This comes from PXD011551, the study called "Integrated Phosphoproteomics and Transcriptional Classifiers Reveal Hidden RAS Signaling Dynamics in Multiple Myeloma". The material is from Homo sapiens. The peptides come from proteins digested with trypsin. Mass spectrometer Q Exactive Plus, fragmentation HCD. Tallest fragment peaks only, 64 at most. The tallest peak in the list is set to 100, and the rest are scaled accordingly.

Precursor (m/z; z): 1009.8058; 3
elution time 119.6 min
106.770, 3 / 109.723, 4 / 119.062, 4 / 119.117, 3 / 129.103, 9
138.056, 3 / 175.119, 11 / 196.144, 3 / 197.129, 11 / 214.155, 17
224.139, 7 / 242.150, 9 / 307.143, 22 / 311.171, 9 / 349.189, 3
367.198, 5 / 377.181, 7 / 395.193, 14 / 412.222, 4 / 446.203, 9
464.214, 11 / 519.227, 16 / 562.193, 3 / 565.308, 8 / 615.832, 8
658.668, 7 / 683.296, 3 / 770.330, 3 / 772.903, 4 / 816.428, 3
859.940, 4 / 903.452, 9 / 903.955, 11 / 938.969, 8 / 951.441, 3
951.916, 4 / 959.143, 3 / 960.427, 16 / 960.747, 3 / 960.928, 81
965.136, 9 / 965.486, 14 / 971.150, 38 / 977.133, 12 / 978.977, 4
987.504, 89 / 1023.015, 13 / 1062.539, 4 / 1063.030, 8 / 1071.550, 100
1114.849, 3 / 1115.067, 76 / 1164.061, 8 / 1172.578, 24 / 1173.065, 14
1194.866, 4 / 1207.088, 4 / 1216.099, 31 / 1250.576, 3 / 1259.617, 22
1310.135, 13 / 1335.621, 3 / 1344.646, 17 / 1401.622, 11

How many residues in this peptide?
29 residues long.

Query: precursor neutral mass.
3026.396 Da [(m/z − 1.00728) × 3].

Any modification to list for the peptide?
Yep: phosphorylation on S3.

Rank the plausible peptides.
QLS[+79.9663]TSSDSPAPASSSSQVTASTSQQPVRR [95%]

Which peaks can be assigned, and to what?
175.119 = y1; 565.308 = y10^2; 615.832 = y11^2; 772.903 = y14^2; 816.428 = y15^2; 859.940 = y16^2; 903.452 = y17^2; 938.969 = y18^2; 987.504 = y19^2; 1023.015 = y20^2; 1071.550 = y21^2; 1115.067 = y22^2; 1172.578 = y23^2; 1216.099 = y24^2; 1259.617 = y25^2; 1310.135 = y26^2; 242.150 = b2; 1062.539 = y21-H2O^2; 1063.030 = y21-NH3^2; 1164.061 = y23-NH3^2; 1207.088 = y24-H2O^2; 1344.646 = y27-H3PO4^2; 224.139 = b2-H2O; 311.171 = b3-H3PO4; 412.222 = b4-H3PO4; 214.155 = a2; 197.129 = int PV; 903.955 = y17^2 13C

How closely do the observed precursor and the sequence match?
Error +0.4 ppm vs. calculated m/z 1009.8053.

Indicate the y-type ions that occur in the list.
y1, y10, y11, y14, y15, y16, y17, y18, y19, y20, y21, y22, y23, y24, y25 and y26.

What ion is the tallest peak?
m/z: 1071.550 | Ion: y21^2 | Description: the last 21 residues (PAPASSSSQVTASTSQQPVRR), charge 2+

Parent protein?
KAT8 regulatory NSL complex subunit 1 (KANSL1, Q7Z3B3), residues 825 to 853.